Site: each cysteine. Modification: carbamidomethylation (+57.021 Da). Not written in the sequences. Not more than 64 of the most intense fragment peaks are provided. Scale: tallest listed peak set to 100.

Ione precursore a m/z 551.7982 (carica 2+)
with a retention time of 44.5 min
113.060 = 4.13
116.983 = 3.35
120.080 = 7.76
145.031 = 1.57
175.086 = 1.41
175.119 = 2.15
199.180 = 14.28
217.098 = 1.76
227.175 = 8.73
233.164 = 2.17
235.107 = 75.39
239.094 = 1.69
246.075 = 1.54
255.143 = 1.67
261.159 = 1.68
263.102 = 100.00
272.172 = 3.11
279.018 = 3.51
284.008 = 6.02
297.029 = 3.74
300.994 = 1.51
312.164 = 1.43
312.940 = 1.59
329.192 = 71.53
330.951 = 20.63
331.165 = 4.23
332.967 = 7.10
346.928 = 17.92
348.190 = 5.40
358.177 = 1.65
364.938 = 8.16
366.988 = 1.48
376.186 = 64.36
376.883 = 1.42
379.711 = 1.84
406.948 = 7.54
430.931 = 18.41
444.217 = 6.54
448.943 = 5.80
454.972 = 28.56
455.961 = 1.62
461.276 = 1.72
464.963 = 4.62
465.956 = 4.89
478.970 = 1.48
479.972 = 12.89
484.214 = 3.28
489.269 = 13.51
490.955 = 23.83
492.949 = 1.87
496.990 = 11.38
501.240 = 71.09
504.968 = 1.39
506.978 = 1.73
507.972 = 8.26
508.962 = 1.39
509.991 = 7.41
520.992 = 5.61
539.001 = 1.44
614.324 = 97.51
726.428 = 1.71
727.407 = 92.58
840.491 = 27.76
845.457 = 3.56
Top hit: DFIILGN(+0.98)GPR (99%)
PTMs: deamidation on N7
Chemical formula: C50H79N13O15
Theoretical neutral mass: 1101.5819 Da
Mass error: -0.0 ppm
Intensity explained: 73%
Bond coverage: 8 of 9
Species: Homo sapiens
Precursor neutral mass: 1101.582 Da
Peak labels: b2 = 263.102, y6 = 614.324, y7 = 727.407, a2 = 235.107, y3 = 329.192, y5 = 501.240, b3 = 376.186, y8 = 840.491, internal-II-CO = 199.180, b4 = 489.269, internal-II = 227.175, imm. F = 120.080, y4 = 444.217, a3 = 348.190, y5-NH3 = 484.214, y2 = 272.172, internal-FI-CO = 233.164, y1 = 175.119, a4 = 461.276, internal-FI = 261.159, y2-NH3 = 255.143, b3-H2O = 358.177, y3-NH3 = 312.164

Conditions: Derived from Homo sapiens. The protease here was trypsin. Peptides were fragmented with HCD.